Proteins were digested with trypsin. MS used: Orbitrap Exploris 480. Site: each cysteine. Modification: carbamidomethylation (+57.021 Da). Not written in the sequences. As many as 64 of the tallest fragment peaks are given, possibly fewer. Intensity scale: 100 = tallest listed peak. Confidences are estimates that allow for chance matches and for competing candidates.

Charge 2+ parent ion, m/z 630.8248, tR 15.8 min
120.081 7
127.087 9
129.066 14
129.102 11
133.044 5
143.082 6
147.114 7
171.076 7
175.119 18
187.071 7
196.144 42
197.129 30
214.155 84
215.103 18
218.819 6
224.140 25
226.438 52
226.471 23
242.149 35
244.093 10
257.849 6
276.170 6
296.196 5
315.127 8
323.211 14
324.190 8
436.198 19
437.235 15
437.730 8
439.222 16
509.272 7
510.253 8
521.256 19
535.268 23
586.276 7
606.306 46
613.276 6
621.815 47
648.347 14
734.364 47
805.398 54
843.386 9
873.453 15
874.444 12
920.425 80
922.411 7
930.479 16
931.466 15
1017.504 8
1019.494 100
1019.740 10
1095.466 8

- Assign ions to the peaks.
  - imm C(cam), 133.044
- y1, 175.119
- internal DA, 187.071
- a2, 214.155
- internal VD, 215.103
- b2-H2O, 224.140
- b2, 242.149
- y2, 276.170
- b3-H2O, 323.211
- b3-NH3, 324.190
- y3, 436.198
- b4-NH3, 439.222
- b5-H2O, 509.272
- y9++, 510.253
- y4, 535.268
- y5, 606.306
- prec-H2O++, 621.815
- y6, 734.364
- y7, 805.398
- y8, 920.425
- y9, 1019.494

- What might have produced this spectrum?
  QIVDAQAVCTR
Confidence: very strong, 99%
Alternative assignments: none close